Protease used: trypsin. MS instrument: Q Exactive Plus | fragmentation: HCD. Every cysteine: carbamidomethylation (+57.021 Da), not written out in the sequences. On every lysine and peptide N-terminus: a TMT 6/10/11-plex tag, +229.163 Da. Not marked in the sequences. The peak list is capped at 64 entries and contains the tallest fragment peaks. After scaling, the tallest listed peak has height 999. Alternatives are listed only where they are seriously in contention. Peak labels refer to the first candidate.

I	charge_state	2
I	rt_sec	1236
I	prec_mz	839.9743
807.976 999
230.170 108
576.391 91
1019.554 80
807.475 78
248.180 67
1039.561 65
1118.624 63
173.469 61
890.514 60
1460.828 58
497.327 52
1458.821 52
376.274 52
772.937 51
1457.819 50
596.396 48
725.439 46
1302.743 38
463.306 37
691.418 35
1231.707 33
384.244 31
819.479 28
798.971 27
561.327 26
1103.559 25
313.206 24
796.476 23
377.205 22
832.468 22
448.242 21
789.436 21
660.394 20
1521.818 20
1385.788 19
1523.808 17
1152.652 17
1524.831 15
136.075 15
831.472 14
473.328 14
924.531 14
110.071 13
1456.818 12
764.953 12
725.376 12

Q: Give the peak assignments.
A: 376.274 = y1, 463.306 = y2, 576.391 = y3, 691.418 = y4, 819.479 = y5, 890.514 = y6, 1019.554 = y7, 1118.624 = y8, 1231.707 = y9, 1302.743 = y10, 377.205 = b1, 448.242 = b2, 561.327 = b3, 660.394 = b4, 789.436 = b5, 1103.559 = b8, 384.244 = b2-CH4SO, 497.327 = b3-CH4SO, 596.396 = b4-CH4SO, 725.439 = b5-CH4SO, 796.476 = b6-CH4SO, 924.531 = b7-CH4SO, 1039.561 = b8-CH4SO, 807.976 = prec-CH4SO 2+, 230.170 = tag ion

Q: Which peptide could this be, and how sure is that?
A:
1. M(+15.99)ALVEAQDLSK 99%

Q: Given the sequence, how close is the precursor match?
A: Expected m/z 839.9761; deviation -2.2 ppm.